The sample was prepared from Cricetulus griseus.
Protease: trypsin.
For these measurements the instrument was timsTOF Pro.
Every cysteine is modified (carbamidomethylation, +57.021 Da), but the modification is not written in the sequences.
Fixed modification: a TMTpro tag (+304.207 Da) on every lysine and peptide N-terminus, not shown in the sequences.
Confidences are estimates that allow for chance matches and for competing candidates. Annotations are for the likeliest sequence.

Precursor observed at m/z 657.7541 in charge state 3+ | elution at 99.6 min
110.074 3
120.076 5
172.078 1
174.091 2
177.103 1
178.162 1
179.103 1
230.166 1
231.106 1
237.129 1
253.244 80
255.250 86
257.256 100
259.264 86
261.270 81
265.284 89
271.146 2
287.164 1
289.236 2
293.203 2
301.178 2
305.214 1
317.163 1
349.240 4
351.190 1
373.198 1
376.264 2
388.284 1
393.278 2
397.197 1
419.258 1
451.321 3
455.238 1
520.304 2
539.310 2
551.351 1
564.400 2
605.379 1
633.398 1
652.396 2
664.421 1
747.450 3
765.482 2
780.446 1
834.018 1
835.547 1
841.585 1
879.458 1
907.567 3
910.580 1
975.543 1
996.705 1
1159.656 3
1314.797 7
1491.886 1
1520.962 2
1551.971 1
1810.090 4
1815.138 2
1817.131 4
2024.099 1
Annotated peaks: [(451.321, "y1"), (564.400, "y2"), (996.705, "y3"), (419.258, "b1"), (520.304, "b2"), (975.543, "b6"), (305.214, "cleaved tag")]
Leading candidate: NTLNIDKLK [90%]
Modifications: only the fixed ones
Elemental formula: C70[13C]21H158N16[15N]6O24
Theoretical neutral mass: 1970.2346 Da
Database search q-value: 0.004
Source protein: Nucleoporin p58/p45 (Nup58, G3H8R9)
Position in protein: 292-300
Order not shown by the fragments: L3-D6